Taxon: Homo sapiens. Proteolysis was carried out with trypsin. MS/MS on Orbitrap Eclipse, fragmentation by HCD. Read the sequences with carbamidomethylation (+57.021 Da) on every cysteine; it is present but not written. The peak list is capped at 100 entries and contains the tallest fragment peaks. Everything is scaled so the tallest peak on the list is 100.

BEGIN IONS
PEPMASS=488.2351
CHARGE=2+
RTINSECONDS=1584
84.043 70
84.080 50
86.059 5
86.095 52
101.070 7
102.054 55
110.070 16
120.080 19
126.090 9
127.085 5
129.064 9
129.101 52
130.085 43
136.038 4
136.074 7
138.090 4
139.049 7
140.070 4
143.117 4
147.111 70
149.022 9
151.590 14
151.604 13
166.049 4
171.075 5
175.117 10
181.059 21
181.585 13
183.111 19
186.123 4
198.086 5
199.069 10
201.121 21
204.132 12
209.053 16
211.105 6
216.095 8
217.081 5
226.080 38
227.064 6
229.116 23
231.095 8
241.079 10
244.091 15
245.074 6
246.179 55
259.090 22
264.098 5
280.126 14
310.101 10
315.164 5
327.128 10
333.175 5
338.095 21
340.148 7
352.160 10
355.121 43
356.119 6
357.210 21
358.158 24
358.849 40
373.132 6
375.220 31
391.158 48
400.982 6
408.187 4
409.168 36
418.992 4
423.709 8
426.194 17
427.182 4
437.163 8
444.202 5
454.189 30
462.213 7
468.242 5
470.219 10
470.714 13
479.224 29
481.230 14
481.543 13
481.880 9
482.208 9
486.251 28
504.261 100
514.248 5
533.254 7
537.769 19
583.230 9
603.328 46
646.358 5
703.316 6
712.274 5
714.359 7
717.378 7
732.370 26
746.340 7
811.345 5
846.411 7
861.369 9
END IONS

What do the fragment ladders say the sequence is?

Precursor record: m/z 488.2351 | charge 2+ | neutral mass 974.456 Da.

The y ladder begins at 19.018 (water plus a proton) and is read from the C-terminus:
y1 147.111: +128.093 = K
y2 246.179: +99.068 = V
y3 375.220: +129.041 = E
y4 504.261: +129.041 = E
y5 603.328: +99.067 = V
y6 732.370: +129.042 = E
y7 846.411: +114.041 = N
Step from the final y ion to the whole peptide (MH+): 129.05 = E

The b-ion series, read from the N-terminus, with a start of 1.007 (one proton):
b2 244.091: +243.084 = possibly D + Q, or E + N, or G + W (order not shown)
b3 373.132: +129.041 = E

This spectrum was matched to ENEVEEVK, which has a computed mass of 974.456 Da.

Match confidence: 0.99
Labelled peaks: y4 (504.261), y1 (147.111), immonium E-H2O (84.043), a1 (102.054), y2 (246.179), y1-H2O (129.101), immonium K-NH3 (84.080), y5 (603.328), y1-NH3 (130.085), b3-H2O (355.121), b2-H2O (226.080), y3 (375.220), b4-H2O (454.189), precursor-H2O^2 (479.224), y4-H2O (486.251), y6 (732.370), internal EVE (358.158), internal EV (229.116), internal EE (259.090), y3-H2O (357.210), internal EV-CO (201.121), b2 (244.091), internal EE-H2O (241.079), b5-H2O (583.230), internal EE-CO (231.095), a2 (216.095), y7^2 (423.709), y6-H2O (714.359), internal EVE-H2O (340.148), y7 (846.411), b3 (373.132), internal EV-H2O (211.105), b2-NH3 (227.064), b7-H2O (811.345), b6-H2O (712.274)